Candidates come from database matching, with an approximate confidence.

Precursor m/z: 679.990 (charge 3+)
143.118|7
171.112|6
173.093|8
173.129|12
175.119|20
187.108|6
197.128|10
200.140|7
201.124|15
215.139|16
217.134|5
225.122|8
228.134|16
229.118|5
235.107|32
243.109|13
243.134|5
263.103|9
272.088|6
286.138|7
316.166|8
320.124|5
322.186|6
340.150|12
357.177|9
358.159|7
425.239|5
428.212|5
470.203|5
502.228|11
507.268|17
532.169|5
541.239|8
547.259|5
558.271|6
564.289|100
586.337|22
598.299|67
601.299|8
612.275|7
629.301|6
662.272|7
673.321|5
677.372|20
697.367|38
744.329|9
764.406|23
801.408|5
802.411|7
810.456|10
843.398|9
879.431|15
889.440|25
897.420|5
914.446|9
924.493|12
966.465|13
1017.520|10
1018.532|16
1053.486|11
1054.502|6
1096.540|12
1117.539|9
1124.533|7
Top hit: AGNPFAADVAASSDSLGGQFR, 0.99
Mods: none
Share of listed intensity explained: 50%
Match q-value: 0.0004
Matched peaks: 143.118 is int VA-CO, 171.112 is int VA, 173.129 is int SL-CO, 175.119 is y1, 201.124 is int SL, 228.134 is int LGG, 243.109 is b3, 286.138 is int ADV, 316.166 is int PFA, 322.186 is y2, 357.177 is int AADV, 470.203 is b5-NH3, 502.228 is int PFAAD, 507.268 is y4, 541.239 is b6-NH3, 547.259 is y5-NH3, 558.271 is b6, 564.289 is y5, 601.299 is int PFAADV, 612.275 is b7-NH3, 629.301 is b7, 677.372 is y6, 744.329 is b8, 764.406 is y7, 843.398 is b9, 879.431 is y8, 914.446 is b10, 966.465 is y9, 1053.486 is y10, 1054.502 is b12-H2O, 1124.533 is y11

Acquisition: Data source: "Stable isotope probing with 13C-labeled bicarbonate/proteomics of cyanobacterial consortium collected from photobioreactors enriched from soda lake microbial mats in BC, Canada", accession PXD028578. The sample was obtained from Phormidium sp. OSCR. Stable isotope probing with 13C-bicarbonate combined with metaproteomics was used to follow carbon transfer from the cyanobacterium Candidatus Phormidium alkaliphilum to heterotrophic members of an alkaliphilic soda-lake consortium. Cultures from a stirred photobioreactor received 2% 13C bicarbonate under a 16:8 h light:dark cycle. Samples were taken initially and at the end of each day and night over two days. Experimental condition: material: cell pellet; treatment: 13C-bicarbonate (2% 13C); setting: stirred photobioreactor, 16:8 h light:dark. Protein digestion was performed with trypsin. Instrument: Q Exactive; fragmentation: HCD.